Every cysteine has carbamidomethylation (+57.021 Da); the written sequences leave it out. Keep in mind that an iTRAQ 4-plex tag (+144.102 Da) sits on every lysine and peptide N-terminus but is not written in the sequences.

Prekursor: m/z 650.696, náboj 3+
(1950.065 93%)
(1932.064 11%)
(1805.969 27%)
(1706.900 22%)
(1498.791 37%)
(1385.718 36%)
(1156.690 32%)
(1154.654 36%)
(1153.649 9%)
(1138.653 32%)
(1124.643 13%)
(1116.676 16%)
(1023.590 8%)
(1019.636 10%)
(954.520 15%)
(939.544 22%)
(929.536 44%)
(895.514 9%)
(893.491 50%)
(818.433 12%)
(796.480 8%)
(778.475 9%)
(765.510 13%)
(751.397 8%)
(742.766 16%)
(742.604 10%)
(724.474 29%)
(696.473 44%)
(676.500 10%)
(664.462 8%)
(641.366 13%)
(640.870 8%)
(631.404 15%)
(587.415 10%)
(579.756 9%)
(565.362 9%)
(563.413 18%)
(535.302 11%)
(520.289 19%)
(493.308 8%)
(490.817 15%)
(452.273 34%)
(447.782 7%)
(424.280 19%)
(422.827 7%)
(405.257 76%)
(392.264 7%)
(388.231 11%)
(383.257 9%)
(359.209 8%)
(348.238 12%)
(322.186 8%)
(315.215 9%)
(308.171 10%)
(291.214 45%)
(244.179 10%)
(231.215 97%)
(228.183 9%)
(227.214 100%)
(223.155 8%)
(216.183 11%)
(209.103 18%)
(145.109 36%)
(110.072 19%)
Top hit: KVAHICTTEETTK [fairly high, 85%]
Residues whose order the peaks leave open: K1-A3, I5-T8
Peak annotations:
  110.07 imm(H)
  145.11 tag ion
  291.21 y1
  392.26 y2
  493.31 y3
  587.42 b3
  696.47 a4
  724.47 b4
  751.40 y5
  1950.07 parent

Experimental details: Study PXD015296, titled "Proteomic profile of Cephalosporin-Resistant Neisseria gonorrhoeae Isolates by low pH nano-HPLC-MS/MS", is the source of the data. Sample: Neisseria gonorrhoeae. The sample: material: cells; medium: GC agar; time: 20 h growth; extract: whole-cell lysate, tryptic peptides; itraq channels: reference strain ATCC 49226 (114) and three cephalosporin-resistant clinical isolates (115, 116, 117). For digestion, trypsin was used. Instrument of acquisition: Q Exactive.